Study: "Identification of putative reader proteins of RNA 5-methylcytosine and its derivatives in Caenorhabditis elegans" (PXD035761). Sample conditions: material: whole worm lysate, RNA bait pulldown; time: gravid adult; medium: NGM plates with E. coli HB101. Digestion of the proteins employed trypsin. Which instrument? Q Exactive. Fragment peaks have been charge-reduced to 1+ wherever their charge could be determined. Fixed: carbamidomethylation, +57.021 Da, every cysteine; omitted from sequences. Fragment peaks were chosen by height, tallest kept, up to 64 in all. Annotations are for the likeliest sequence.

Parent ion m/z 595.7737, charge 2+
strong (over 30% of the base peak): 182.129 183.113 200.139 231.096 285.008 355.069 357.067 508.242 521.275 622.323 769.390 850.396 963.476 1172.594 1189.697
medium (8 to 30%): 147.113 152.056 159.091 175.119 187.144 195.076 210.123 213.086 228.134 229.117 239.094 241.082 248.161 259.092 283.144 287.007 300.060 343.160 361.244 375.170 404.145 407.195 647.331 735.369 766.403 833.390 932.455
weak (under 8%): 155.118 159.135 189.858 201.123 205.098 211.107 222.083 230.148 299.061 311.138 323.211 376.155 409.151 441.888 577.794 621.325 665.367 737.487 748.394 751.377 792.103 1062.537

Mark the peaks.
y5 (622.323), y6 (769.390), a2 (231.096), y4 (521.275), y1 (147.113), y2 (248.161), b2-H2O (241.082), y7 (932.455), b2 (259.092), y3 (361.244), internal-TCI (375.170), b3-H2O (404.145), internal-FTC (409.151), y6-H2O (751.377), y2-H2O (230.148)

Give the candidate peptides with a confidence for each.
EEYFTCITK (0.99)

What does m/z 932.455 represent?
Peak at m/z 932.455, assigned y7: the last 7 residues (YFTCITK), charge 1+.

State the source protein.
DnaJ homolog subfamily C member 2 (dnj-11, Q94216), residues 143 to 151.

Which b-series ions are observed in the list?
b2.